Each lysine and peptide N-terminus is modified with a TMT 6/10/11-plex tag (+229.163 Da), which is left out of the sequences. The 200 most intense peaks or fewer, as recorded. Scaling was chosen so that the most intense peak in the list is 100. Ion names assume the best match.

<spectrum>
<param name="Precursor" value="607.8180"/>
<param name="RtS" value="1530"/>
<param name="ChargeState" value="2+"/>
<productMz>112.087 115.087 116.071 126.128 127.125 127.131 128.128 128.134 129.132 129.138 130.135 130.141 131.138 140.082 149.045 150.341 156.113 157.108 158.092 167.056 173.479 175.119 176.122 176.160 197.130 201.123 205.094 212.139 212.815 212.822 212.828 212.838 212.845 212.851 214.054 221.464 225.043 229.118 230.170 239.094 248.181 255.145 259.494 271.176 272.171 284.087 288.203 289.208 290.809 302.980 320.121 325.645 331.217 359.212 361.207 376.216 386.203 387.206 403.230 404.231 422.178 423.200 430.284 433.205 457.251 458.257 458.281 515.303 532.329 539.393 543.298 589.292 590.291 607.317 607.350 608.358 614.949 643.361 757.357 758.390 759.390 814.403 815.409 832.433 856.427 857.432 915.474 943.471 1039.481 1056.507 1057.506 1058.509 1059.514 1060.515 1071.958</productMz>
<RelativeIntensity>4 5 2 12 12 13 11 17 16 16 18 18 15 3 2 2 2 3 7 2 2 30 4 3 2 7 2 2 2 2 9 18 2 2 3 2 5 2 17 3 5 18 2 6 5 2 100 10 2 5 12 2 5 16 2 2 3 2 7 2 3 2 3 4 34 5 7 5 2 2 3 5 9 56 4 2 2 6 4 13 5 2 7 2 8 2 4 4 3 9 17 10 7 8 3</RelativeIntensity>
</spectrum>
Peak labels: y1 +R (175.119); y2 +P (272.171); y4 +GQ (457.251); y7 +GQD (757.357); y8 +V (856.427); b1 +E (359.212); b2 +V (458.281); b3 +G (515.303); b4 +Q (643.361); b5 +D (758.390); b6 +G (815.409); b7 +Q (943.471); y1-H2O (157.108); y1-NH3 (158.092); y2-NH3 (255.145); a1 (331.217); a2 (430.284); a7 (915.474); Imm-R-NH3 (112.087); whole tag (230.170); reporter (126.128); reporter (127.125); reporter (127.131); reporter (128.128); reporter (128.134); reporter (129.132); reporter (129.138); reporter (130.135); reporter (130.141); reporter (131.138); y1 isotope (176.122); y4 isotope (458.257); b5 isotope (759.390); y8 isotope (857.432)
Putative peptide: EVGQDGQPR (prob. 0.99)
Mass error: -3.3 ppm
Cleavages seen: 8 of 8
Source protein: Dipeptidyl peptidase 3 (DPP3, F6TNY4)
Order not fixed by the main ion series: none

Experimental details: Derived from Equus caballus. Recorded for this sample: strain: Warmblood; material: gluteus medius muscle; mixed groups: myofibrillar myopathy and control horses in one TMT10 set; extract: RIPA buffer protein extract, tryptic peptides. Peptides were generated by digestion with trypsin. Measured on Q Exactive HF.